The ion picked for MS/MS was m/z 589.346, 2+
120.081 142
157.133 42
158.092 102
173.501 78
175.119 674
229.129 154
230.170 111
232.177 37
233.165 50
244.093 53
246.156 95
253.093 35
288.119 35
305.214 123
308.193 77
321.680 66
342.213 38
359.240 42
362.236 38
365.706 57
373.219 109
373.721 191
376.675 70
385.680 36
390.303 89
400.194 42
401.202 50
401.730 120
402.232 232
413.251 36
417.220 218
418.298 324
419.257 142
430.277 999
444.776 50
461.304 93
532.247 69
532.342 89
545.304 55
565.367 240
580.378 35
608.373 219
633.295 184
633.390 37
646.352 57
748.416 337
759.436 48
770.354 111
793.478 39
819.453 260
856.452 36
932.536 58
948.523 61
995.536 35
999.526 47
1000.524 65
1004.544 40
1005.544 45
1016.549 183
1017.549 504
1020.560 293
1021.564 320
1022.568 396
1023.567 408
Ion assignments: {"175.119": "y1", "246.156": "y2", "359.240": "y3", "430.277": "y4", "545.304": "y5", "646.352": "y6", "759.436": "y7", "419.257": "b1", "532.342": "b2", "633.390": "b3", "748.416": "b4", "819.453": "b5", "932.536": "b6", "158.092": "y1-17", "229.129": "y2-17", "342.213": "y3-17", "413.251": "y4-17", "288.119": "TDA internal", "401.202": "LTDA internal", "305.214": "tag ion"}
Candidate peptides:
#1 [TMTpro]-NLTDAIAR (0.99)
Modified residues: a TMTpro tag on the N-terminus | Monoisotopic mass: 1176.6787 Da | Matched intensity: 38% | Bonds covered: 7 of 7 | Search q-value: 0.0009 | From protein: Enhancer of mRNA-decapping protein 4 (Edc4, Q3ZAV8) | Taxon: Rattus norvegicus | Measured neutral mass: 1176.677 Da

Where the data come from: Organism of origin: Rattus norvegicus. The sample: material: whole brain. The proteins were cleaved with trypsin. Data were collected with HCD fragmentation on Orbitrap Fusion.